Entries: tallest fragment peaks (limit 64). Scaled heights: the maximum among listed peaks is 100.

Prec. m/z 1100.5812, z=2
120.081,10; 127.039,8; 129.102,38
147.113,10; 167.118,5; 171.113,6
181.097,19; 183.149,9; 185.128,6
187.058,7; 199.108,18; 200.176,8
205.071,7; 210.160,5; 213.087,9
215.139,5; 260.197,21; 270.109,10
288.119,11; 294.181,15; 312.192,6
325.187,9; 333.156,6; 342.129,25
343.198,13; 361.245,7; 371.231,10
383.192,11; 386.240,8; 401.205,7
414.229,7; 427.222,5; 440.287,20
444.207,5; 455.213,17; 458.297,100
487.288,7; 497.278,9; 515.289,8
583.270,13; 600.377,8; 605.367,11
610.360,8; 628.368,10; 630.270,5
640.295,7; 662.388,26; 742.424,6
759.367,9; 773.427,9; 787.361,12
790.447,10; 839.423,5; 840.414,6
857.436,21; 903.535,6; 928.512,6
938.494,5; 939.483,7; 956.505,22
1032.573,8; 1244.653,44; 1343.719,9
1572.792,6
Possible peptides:
* KVDATLNDVPDEIQGFPTIK (near certain, 99%)
Modifications: none | Chemical formula: C98H158N24O33 | Theoretical neutral mass: 2199.1423 Da | Precursor error: +2.5 ppm | Bond coverage: 13 of 19 | Measured neutral mass: 2199.148 Da | Residues whose order the peaks leave open: K1-D3, A4-L6, N7-D8, P10-D11
Assignments: y1 at 147.113, y2 at 260.197, y3 at 361.245, y4 at 458.297, y5 at 605.367, y6 at 662.388, y7 at 790.447, y8 at 903.535, y9 at 1032.573, y11 at 1244.653, y12 at 1343.719, y14 at 1572.792, b3 at 343.198, b6 at 628.368, b8 at 857.436, b9 at 956.505, y1-H2O at 129.102, y4-H2O at 440.287, y7-NH3 at 773.427, b2-H2O at 210.160, b3-H2O at 325.187, b6-H2O at 610.360, b8-H2O at 839.423, b8-NH3 at 840.414, b9-H2O at 938.494, b9-NH3 at 939.483, a2 at 200.176, a9 at 928.512, int PT-CO at 171.113, int PT-H2O at 181.097, int PT at 199.108, int PD at 213.087, int TL at 215.139, int DAT-H2O at 270.109, int DAT at 288.119, int PTI-H2O at 294.181, int PTI at 312.192, int QGF at 333.156, int PDE at 342.129, int DATL at 401.205, int TLND at 444.207, int PDEI at 455.213, int PDEIQ at 583.270, int PDEIQG at 640.295, F immonium at 120.081

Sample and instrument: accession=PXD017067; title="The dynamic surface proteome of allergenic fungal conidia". Experimental condition: organism: Alternaria alternata; material: resting conidia. The peptides come from proteins digested with trypsin. What were the spectra measured on? Q Exactive.